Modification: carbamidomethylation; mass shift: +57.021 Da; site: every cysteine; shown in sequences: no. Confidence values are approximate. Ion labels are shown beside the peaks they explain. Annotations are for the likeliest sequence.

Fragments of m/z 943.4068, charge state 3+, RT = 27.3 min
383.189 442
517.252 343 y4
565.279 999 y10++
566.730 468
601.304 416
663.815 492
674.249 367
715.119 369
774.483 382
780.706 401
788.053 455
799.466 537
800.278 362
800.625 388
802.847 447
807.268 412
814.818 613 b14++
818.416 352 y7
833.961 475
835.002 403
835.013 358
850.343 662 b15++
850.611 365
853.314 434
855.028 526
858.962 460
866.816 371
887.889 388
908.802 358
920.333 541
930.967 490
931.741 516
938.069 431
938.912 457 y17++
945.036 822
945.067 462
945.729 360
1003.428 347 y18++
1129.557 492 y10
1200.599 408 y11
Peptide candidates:
1. KQS[Phospho]ATNLESEEDSEAPVDSTLNNNR (confidence 60%)
2. KQSAT[Phospho]NLESEEDSEAPVDSTLNNNR (confidence 25%)
The peaks do not settle the modification site.
Protein: Glutamine and serine-rich protein 1 (QSER1, Q2KHR3)
Position in protein: 979-1003
Taxon: Homo sapiens
Measured neutral mass: 2827.199 Da

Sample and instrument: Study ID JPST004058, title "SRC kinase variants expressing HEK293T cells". This one is from Homo sapiens. Sample details: strain: HEK293T; material: cell lysate; extract: TiO2 phosphopeptide enrichment. enzyme=trypsin.